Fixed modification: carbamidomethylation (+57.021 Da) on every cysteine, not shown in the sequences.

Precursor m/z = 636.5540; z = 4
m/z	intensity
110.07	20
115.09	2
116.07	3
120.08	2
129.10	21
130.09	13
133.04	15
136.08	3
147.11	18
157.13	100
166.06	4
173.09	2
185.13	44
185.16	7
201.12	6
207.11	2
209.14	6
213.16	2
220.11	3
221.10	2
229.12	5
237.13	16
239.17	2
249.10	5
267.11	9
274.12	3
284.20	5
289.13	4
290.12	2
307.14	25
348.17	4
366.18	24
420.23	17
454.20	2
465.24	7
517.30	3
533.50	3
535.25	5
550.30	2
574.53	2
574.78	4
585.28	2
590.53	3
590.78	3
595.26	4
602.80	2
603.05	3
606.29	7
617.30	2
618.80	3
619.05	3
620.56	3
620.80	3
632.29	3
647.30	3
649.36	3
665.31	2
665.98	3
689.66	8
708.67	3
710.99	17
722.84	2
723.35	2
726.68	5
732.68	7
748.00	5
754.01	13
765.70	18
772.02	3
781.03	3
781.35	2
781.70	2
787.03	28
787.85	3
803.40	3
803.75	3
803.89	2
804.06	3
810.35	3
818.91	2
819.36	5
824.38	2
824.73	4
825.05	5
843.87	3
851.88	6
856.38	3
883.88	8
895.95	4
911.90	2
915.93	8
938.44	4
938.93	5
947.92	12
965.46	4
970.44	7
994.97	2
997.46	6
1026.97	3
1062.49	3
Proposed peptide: ALVEHVKEECDRLGPGM(ox)ADICK (0.99)
Elemental formula: C105H175N31O36S3
Calculated monoisotopic mass: 2542.1978 Da
Explained intensity: 78%
Bond coverage: 17 of 21
Source protein: Prosaposin (PSAP, P07602)
Protein positions: 221-242
Observed mass: 2542.187 Da
Order not fixed by the main ion series: E9-D11, R12-G14
Peak labels: 147.11 (y1) | 307.14 (y2) | 420.23 (y3) | 535.25 (y4) | 606.29 (y5) | 810.35 (y7) | 454.20 (y8++) | 617.30 (y11++) | 819.36 (y14++) | 883.88 (y15++) | 947.92 (y16++) | 632.29 (y16+++) | 997.46 (y17++) | 665.31 (y17+++) | 710.99 (y18+++) | 754.01 (y19+++) | 787.03 (y20+++) | 590.53 (y20++++) | 824.73 (y21+++) | 618.80 (y21++++) | 185.13 (b2) | 284.20 (b3) | 550.30 (b5) | 649.36 (b6) | 818.91 (b14++) | 895.95 (b16++) | 1062.49 (b19++) | 708.67 (b19+++) | 129.10 (y1-H2O) | 130.09 (y1-NH3) | 289.13 (y2-H2O) | 290.12 (y2-NH3) | 851.88 (y15-CH4SO++) | 915.93 (y16-CH4SO++) | 938.93 (y16-H2O++) | 965.46 (y17-CH4SO++) | 157.13 (a2) | 620.56 (precursor-CH4SO++++) | 185.16 (int. LV-CO) | 201.12 (int. VE-CO) | 209.14 (int. HV-CO) | 213.16 (int. LV) | 229.12 (int. VE) | 237.13 (int. HV) | 249.10 (int. EH-H2O) | 267.11 (int. EH) | 274.12 (int. IC) | 348.17 (int. VEH-H2O) | 366.18 (int. VEH) | 465.24 (int. VEHV) | 110.07 (immonium H) | 133.04 (immonium C(cam)) | 590.78 (y20++++ isotope) | 619.05 (y21++++ isotope) | 620.80 (precursor-CH4SO++++ isotope)

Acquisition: Sample: Homo sapiens. The sample: material: urine; clinical group: healthy; extract: protein fraction (ultrafiltration retentate, digested); fraction: fraction 7-9; method: LC-MS/MS, Q Exactive. The fragmentation method was HCD.